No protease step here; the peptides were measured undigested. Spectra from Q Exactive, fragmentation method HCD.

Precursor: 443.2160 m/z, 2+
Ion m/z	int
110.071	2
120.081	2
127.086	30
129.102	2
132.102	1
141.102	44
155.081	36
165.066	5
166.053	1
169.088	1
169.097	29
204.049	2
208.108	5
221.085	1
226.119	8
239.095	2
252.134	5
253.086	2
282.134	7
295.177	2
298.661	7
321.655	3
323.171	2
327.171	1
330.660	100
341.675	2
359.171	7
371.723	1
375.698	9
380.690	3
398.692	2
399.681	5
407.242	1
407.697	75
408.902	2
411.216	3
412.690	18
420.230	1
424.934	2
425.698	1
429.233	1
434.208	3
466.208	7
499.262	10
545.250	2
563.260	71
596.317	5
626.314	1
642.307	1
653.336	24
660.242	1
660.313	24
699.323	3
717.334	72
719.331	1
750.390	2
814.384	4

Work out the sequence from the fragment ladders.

A neutral mass of 884.417 Da follows from the precursor at m/z 443.2160 with charge 2+.

y series, read from the C-terminus, starting from water plus a proton (19.018):
y1 166.053: +147.035 = M(+15.99)
y2 253.086: +87.033 = S
y4 466.208: +213.122 = a gap that fits G + R, or N + V (order open)
y5 563.260: +97.052 = P
y6 660.313: +97.053 = P
y7 717.334: +57.021 = G
y8 814.384: +97.050 = P
Going from the last y ion to the whole peptide (MH+): 71.04 = A

The b series goes from the N-terminus, and its starting value is a proton (1.007):
b2 169.097: +168.090 = a gap that fits A + P (order open)
b3 226.119: +57.022 = G
b4 323.171: +97.052 = P

Combined: APGPP(213.122 Da)SM(ox). These steps give only the mass of each gap.

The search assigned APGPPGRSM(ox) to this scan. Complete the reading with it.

213.122 = GR (calculated 213.123)
Total: 884.417 Da calculated, 884.417 Da from the precursor.

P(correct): 0.99
Marked peaks: int PG-CO = 127.086 | a(2) = 141.102 | int PG = 155.081 | y(1) = 166.053 | b(2) = 169.097 | b(3)-H2O = 208.108 | b(3) = 226.119 | int PGP = 252.134 | y(2) = 253.086 | y(5) 2+ = 282.134 | a(4) = 295.177 | y(6)-CH4SO 2+ = 298.661 | y(6)-H2O 2+ = 321.655 | b(4) = 323.171 | y(7)-CH4SO 2+ = 327.171 | y(6) 2+ = 330.660 | y(7) 2+ = 359.171 | y(8)-CH4SO 2+ = 375.698 | y(8)-H2O 2+ = 398.692 | y(8) 2+ = 407.697 | prec-CH4SO 2+ = 411.216 | prec-H2O 2+ = 434.208 | y(4) = 466.208 | y(5)-CH4SO = 499.262 | y(5)-H2O = 545.250 | y(5) = 563.260 | y(6)-CH4SO = 596.317 | y(6)-H2O = 642.307 | y(7)-CH4SO = 653.336 | y(6) = 660.313 | y(7)-H2O = 699.323 | y(7) = 717.334 | y(8)-CH4SO = 750.390 | y(8) = 814.384